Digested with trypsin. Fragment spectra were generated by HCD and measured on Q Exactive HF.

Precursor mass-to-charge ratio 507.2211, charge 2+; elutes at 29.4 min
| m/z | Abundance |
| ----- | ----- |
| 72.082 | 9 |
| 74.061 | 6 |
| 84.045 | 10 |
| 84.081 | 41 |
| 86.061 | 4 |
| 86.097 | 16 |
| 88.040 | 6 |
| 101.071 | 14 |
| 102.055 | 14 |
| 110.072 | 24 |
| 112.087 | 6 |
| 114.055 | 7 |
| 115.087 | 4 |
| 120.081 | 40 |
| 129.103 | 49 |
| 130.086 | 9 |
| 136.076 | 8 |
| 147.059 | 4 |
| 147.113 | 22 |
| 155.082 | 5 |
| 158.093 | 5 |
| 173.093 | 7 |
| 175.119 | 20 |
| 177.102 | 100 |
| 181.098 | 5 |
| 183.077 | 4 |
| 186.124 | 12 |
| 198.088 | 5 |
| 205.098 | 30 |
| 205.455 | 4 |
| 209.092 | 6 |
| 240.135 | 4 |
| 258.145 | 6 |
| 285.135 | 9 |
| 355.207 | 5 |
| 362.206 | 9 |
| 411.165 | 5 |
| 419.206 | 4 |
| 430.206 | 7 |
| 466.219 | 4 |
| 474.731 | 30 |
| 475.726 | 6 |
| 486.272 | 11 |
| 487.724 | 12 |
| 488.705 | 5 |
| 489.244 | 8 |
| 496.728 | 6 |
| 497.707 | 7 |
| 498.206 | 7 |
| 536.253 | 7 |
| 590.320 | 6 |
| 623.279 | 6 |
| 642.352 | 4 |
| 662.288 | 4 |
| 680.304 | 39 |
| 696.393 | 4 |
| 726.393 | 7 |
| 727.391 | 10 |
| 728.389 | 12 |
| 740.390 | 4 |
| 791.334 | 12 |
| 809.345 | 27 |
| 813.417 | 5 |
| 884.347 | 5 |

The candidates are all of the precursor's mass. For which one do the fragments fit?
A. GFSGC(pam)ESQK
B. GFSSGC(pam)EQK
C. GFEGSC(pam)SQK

The answer is C.

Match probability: 90%
Marked peaks: 84.045 is E-H2O immonium, 84.081 is K-NH3 immonium, 101.071 is Q immonium, 102.055 is E immonium, 120.081 is F immonium, 129.103 is y1-H2O, 130.086 is y1-NH3, 147.113 is y1, 177.102 is a2, 205.098 is b2, 258.145 is y2-NH3, 362.206 is y3, 536.253 is y4, 623.279 is y5, 662.288 is y6-H2O, 680.304 is y6, 791.334 is y7-H2O, 809.345 is y7